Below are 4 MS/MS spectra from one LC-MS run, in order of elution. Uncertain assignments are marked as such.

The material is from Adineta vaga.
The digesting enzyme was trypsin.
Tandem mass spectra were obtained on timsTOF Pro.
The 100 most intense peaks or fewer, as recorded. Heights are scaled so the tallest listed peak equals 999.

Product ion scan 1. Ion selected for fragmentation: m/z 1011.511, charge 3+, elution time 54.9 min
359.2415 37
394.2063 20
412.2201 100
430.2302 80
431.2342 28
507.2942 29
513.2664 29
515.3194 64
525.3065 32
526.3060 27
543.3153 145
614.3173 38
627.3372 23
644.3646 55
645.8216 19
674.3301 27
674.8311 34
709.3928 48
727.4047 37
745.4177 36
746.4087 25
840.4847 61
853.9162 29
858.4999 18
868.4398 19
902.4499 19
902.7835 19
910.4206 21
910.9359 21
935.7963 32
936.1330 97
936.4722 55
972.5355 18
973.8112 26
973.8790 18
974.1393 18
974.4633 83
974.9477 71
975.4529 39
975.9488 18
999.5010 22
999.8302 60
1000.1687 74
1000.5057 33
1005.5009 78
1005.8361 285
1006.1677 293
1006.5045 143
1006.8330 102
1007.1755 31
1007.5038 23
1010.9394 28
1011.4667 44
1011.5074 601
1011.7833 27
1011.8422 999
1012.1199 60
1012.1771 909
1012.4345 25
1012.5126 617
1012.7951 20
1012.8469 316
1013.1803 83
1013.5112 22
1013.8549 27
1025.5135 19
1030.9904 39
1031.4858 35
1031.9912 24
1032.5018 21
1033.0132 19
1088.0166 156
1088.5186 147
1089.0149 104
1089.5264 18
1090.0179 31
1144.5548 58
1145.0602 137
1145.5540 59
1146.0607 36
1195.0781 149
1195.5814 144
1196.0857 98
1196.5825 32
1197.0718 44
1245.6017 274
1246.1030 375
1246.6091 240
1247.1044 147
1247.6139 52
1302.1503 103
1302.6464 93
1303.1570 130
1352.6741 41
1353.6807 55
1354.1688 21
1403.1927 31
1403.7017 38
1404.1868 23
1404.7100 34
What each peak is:
359.24  y3
974.46  y18 2+
1030.99  y19 2+
1088.02  y20 2+
1144.55  y21 2+
1195.08  y22 2+
1245.60  y23 2+
1302.15  y24 2+
1352.67  y25 2+
1403.19  y26 2+
935.80  y26 3+
973.81  y27 3+
430.23  b4
543.32  b5
644.36  b6
745.42  b7
858.50  b8
972.54  b9
412.22  b4-H2O
525.31  b5-H2O
627.34  b6-NH3
727.40  b7-H2O
840.48  b8-H2O
515.32  a5
1005.50  prec-H2O 3+
1005.84  prec-NH3 3+
1011.51  prec 3+
431.23  b4 M+1
936.13  y26 3+ M+1
936.47  y26 3+ M+2
974.14  y27 3+ M+1
1006.17  prec-NH3 3+ M+1
1006.50  prec-NH3 3+ M+2
1006.83  prec-NH3 3+ M+3
1011.84  prec 3+ M+1
1012.18  prec 3+ M+2
1012.51  prec 3+ M+3
1031.49  y19 2+ M+1
1031.99  y19 2+ M+2
1032.50  y19 2+ M+3
1088.52  y20 2+ M+1
1089.01  y20 2+ M+2
1145.06  y21 2+ M+1
1145.55  y21 2+ M+2
1146.06  y21 2+ M+3
1195.58  y22 2+ M+1
1196.09  y22 2+ M+2
1196.58  y22 2+ M+3
1246.10  y23 2+ M+1
1246.61  y23 2+ M+2
1247.10  y23 2+ M+3
1302.65  y24 2+ M+1
1303.16  y24 2+ M+2
1403.70  y26 2+ M+1
Ranked matches:
#1 INTTLTTLNLPGNDIGDEGARHLC(cam)D(-h2o)ALR (prob. 10%)
#2 INTTLTTLNLPGND(-h2o)IGDEGARHLC(cam)DALR (prob. 10%)
#3 INTTLTTLNLPGNDIGD(-h2o)EGARHLC(cam)DALR (prob. 10%)
#4 INTTLTTLNLPGNDIGDE(-h2o)GARHLC(cam)DALR (prob. 5%)
#5 anything else (prob. 65%)
The fragments leave the site open.

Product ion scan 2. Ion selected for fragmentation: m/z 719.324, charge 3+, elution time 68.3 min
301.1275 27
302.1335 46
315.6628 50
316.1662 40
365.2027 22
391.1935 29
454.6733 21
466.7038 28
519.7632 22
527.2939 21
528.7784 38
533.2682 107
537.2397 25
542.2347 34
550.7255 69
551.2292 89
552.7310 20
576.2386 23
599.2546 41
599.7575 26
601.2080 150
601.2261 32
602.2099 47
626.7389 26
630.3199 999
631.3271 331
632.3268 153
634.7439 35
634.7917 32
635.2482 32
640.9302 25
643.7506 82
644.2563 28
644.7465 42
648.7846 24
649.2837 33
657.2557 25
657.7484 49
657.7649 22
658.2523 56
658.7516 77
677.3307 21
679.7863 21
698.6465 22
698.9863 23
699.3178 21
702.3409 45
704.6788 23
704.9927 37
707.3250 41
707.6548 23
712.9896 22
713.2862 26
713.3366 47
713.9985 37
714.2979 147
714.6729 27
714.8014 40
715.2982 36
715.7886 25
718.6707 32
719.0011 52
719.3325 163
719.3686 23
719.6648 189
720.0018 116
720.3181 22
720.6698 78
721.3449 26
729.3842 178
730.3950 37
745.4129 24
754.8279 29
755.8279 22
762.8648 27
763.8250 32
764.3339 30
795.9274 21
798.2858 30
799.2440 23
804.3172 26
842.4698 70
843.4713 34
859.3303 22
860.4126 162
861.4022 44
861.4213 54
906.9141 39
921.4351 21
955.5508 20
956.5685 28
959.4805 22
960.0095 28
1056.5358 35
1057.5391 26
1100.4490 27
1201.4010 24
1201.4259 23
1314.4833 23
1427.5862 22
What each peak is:
391.19  y3
533.27  y5
630.32  y6
315.66  y6 2+
729.38  y7
365.20  y7 2+
842.47  y8
955.55  y9
798.29  b6
1201.40  b9
1314.48  b10
1427.59  b11
316.17  y6 2+ M+1
631.33  y6 M+1
632.33  y6 M+2
843.47  y8 M+1
Ranked matches:
#1 EELLC(cam)EQC(cam)DILVPAASER, carrying an aluminium ion in place of three protons (+23.958 Da) at an undetermined site (prob. 40%)
#2 anything else (prob. 60%)

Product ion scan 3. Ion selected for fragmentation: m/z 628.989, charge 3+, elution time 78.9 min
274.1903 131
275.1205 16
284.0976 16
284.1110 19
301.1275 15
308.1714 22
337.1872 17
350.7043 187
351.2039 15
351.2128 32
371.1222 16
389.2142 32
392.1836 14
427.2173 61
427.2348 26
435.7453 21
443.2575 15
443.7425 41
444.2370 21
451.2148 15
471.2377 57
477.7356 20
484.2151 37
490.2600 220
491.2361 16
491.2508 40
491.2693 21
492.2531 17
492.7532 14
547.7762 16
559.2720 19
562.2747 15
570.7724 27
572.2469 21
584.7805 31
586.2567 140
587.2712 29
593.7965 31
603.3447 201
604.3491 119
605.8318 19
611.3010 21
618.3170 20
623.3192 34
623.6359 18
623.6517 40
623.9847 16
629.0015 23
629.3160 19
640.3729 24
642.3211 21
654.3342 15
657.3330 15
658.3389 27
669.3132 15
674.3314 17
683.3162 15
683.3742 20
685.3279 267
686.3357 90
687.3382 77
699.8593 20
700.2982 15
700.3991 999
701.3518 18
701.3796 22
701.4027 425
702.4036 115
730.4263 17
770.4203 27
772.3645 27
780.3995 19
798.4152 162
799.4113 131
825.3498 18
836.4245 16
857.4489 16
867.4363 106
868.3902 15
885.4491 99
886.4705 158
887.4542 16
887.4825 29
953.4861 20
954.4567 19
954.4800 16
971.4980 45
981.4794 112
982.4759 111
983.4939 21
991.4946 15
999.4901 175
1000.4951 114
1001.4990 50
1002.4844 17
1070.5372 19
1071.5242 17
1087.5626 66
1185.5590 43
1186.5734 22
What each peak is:
274.19  y2
389.21  y3
490.26  y4
603.34  y5
700.40  y6
350.70  y6 2+
886.47  y7
443.74  y7 2+
1087.56  y9
471.24  b4
586.26  b5
685.33  b6
798.42  b7
885.45  b8
999.49  b9
1185.56  b10
683.37  y6-NH3
983.49  y8-NH3
1070.54  y9-NH3
780.40  b7-H2O
867.44  b8-H2O
981.48  b9-H2O
491.24  b9-H2O 2+
584.78  b10-NH3 2+
657.33  a6
770.42  a7
857.45  a8
971.50  a9
623.32  prec-NH3 3+
301.13  internal NW
427.22  internal PITD
351.20  y6 2+ M+1
604.35  y5 M+1
623.65  prec-NH3 3+ M+1
623.98  prec-NH3 3+ M+2
686.34  b6 M+1
687.34  b6 M+2
701.40  y6 M+1
702.40  y6 M+2
799.41  b7 M+1
982.48  b9-H2O M+1
1000.50  b9 M+1
1001.50  b9 M+2
Ranked matches:
#1 GH(ox)IFDVLSNWPITDVR (prob. 60%)
#2 anything else (prob. 40%)

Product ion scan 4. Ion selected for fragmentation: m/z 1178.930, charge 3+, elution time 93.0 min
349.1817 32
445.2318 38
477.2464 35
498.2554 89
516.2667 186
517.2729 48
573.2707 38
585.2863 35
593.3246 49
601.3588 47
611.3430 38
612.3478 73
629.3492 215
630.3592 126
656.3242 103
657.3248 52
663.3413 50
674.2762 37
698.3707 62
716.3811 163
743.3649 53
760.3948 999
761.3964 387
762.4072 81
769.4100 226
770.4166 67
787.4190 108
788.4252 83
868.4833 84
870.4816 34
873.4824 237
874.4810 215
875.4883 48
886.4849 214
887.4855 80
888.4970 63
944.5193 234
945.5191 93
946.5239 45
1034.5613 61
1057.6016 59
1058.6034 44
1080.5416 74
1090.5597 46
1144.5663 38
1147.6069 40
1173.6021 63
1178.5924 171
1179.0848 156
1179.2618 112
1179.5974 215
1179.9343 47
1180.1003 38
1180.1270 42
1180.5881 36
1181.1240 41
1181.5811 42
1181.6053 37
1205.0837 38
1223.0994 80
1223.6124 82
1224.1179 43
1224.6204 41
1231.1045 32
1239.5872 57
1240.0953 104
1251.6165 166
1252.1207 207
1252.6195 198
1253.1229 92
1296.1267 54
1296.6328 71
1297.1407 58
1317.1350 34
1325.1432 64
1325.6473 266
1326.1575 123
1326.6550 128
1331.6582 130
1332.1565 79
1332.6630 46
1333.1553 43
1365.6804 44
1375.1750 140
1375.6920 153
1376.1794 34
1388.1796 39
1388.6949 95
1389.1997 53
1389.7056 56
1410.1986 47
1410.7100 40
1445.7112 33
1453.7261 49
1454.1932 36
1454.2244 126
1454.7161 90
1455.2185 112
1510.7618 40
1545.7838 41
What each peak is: none made
Ranked matches: not identified